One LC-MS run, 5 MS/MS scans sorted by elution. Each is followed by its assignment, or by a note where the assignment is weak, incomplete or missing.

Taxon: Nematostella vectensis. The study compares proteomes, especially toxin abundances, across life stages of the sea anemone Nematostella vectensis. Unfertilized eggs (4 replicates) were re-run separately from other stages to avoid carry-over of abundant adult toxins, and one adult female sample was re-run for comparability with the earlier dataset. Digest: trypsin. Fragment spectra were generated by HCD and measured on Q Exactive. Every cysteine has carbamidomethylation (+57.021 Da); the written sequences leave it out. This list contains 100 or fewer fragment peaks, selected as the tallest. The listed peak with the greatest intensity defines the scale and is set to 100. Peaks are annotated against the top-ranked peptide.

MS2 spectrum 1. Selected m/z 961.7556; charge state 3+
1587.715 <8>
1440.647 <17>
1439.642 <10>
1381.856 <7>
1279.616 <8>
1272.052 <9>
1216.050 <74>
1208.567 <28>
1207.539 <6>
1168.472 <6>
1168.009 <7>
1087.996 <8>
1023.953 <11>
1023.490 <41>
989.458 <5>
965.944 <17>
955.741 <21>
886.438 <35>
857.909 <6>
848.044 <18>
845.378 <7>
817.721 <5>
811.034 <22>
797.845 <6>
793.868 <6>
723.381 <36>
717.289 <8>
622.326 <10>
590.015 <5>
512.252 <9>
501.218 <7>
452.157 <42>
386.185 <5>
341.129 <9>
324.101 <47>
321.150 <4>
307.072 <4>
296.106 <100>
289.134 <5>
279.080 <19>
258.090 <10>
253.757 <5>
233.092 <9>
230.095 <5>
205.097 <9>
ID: unidentified

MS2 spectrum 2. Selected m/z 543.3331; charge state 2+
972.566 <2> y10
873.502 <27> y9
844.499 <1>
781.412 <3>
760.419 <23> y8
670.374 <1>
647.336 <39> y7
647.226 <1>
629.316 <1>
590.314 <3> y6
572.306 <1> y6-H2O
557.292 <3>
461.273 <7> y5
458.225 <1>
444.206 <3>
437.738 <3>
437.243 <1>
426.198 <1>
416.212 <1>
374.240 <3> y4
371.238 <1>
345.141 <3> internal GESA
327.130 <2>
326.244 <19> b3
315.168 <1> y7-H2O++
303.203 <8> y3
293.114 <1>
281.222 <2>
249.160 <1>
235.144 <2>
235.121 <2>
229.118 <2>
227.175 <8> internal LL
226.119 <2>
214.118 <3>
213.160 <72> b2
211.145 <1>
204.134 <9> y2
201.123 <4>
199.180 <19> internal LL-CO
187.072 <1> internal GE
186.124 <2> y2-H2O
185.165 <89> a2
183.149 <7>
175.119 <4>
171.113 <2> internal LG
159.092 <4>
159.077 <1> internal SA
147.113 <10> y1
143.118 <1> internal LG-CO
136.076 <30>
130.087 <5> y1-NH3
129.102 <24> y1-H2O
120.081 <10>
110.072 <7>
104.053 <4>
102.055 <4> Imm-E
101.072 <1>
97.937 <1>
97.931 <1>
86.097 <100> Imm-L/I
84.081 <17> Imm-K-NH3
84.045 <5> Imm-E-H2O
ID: LVLLGESAVGK
Conf.: 99%
Alternative assignments: nothing close
Source protein: small monomeric GTPase (NEMVEDRAFT_v1g158216, A7RG79) | Species: Nematostella vectensis

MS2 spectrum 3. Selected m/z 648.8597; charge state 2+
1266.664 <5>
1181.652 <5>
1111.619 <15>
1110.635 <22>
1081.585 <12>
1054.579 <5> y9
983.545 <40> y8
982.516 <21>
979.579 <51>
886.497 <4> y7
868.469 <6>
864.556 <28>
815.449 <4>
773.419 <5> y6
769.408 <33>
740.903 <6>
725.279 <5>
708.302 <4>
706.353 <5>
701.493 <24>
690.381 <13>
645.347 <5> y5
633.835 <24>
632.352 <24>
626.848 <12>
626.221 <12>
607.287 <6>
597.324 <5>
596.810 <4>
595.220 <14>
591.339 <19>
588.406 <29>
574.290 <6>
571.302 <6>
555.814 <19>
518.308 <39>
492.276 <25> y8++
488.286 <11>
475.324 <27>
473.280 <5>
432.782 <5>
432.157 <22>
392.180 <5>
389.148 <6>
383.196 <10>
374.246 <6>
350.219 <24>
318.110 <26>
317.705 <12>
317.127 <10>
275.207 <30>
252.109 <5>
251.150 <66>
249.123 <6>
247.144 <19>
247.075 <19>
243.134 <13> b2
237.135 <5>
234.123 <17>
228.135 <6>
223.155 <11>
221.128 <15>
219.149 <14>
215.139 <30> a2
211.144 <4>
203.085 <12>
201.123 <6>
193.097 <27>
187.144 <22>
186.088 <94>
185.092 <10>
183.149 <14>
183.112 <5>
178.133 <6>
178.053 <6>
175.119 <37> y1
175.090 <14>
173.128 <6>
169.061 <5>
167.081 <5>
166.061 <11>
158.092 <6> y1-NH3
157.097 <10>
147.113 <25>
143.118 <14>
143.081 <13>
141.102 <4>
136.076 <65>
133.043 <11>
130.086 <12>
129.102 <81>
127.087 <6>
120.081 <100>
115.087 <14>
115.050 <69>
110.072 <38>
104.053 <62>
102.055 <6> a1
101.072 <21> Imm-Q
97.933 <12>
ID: ELAPLQELIDR
Conf.: 80%
Alternative assignments: none of these (confidence 20%)

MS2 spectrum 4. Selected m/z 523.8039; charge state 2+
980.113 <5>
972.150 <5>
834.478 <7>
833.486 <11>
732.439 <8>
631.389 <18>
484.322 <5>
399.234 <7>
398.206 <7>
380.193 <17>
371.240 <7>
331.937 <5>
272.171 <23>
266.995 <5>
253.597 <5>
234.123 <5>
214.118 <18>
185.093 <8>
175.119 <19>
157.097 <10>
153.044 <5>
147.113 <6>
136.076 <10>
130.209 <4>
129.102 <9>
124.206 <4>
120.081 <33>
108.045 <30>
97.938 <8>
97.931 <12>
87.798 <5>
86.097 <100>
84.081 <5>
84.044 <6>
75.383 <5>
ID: unidentified

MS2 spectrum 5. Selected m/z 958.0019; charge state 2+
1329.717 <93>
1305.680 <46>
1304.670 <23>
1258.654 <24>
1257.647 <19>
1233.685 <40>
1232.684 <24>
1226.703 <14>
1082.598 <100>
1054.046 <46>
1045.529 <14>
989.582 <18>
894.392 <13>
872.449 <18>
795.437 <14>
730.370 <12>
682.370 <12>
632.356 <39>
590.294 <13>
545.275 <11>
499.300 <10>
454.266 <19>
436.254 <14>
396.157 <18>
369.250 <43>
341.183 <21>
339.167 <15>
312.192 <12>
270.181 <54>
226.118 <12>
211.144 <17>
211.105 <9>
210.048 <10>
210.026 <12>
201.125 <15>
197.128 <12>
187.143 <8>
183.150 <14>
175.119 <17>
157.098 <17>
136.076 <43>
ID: unassigned